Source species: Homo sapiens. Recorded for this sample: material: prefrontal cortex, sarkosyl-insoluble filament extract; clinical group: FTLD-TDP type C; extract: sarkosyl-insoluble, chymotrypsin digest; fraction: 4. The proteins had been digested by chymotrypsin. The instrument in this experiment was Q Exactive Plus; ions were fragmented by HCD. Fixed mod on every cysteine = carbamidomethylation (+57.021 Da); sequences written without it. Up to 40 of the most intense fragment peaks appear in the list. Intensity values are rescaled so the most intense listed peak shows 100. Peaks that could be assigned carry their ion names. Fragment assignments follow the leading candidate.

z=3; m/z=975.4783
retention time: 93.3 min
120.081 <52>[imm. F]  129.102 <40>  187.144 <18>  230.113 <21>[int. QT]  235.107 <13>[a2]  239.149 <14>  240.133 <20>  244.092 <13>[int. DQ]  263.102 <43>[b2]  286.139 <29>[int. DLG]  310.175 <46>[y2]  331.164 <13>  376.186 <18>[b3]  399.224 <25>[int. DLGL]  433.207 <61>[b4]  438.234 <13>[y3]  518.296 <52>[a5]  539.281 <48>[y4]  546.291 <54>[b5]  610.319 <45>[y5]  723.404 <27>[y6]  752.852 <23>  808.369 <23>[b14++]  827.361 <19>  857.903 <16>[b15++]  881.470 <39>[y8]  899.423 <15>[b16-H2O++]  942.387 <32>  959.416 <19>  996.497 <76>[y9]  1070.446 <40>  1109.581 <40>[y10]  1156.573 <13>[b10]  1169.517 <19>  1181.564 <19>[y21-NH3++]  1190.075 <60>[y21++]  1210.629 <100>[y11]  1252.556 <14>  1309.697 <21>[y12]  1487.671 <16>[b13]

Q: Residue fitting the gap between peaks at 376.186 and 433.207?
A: The two peaks differ by 57.021; this matches glycine (G), residue mass 57.021.

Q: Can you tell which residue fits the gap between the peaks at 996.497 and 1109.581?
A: The residue mass of leucine or isoleucine (L/I) is 113.084, which matches the gap of 113.084.

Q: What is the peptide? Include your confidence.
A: FDLGLPNRDQTDDQVTIDSALATQKY
Estimated confidence: 99%

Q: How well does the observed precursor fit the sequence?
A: The mass error is -2.3 ppm, as the calculated m/z is 975.4806.

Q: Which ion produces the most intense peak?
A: mz=1210.629; ion=y11; description=the last 11 residues (TIDSALATQKY), charge 1+